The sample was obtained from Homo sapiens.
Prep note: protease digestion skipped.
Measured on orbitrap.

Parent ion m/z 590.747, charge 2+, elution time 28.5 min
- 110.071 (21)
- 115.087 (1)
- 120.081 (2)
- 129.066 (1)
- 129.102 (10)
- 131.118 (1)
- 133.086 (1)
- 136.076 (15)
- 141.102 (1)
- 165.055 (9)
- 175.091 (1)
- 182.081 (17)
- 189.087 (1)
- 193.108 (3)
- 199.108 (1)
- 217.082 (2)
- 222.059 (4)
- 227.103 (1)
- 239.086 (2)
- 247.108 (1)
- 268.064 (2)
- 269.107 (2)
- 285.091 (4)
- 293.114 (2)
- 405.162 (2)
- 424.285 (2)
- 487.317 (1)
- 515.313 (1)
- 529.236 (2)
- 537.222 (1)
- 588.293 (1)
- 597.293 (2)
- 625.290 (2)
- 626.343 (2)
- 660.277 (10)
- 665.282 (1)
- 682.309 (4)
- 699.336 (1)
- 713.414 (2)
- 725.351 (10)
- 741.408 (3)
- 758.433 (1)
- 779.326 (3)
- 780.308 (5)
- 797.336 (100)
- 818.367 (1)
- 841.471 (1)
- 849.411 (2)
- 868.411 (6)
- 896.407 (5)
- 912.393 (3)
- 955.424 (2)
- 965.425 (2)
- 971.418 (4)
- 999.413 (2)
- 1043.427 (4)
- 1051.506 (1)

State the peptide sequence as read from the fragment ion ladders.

Taking the precursor at m/z 590.747 with its charge of 2+, we get a neutral mass of 1179.479 Da.

From a start of water plus a proton (19.018), the y ions read from the C-terminal end:
y1 182.081: +163.063 = Y
y2 285.091: +103.010 = C
y 912.393: +627.302 = residues not identified by this step
y 1043.427: +131.034 = M
Subtracting the last y ion from MH+: 137.06 = H

b ions in order from the N-terminus, measured from a proton (1.007):
b2 269.107: +268.100 = a gap that could be H + M
b 625.290: +356.183 = residues not identified by this step
b 682.309: +57.019 = G
b 797.336: +115.027 = D
b 896.407: +99.071 = V
b 999.413: +103.006 = C
Last b ion to whole peptide (MH+, less water): 163.06 = Y

Partial sequence: HM<gap 356.183>GDVCY.

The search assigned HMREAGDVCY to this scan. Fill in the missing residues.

356.183: REA, 356.181 by calculation
Its calculated mass is 1179.480 Da, and the precursor gives 1179.479.

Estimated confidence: 99%
Fragment ions: y1 at 182.08; y2 at 285.09; y8 at 912.39; y9 at 1043.43; b2 at 269.11; b5 at 625.29; b6 at 682.31; b7 at 797.34; b8 at 896.41; b9 at 999.41; b4-NH3 at 537.22; b6-NH3 at 665.28; b7-H2O at 779.33; b7-NH3 at 780.31; a5 at 597.29; a8 at 868.41; a9 at 971.42; int AG at 129.07; imm(H) at 110.07; imm(Y) at 136.08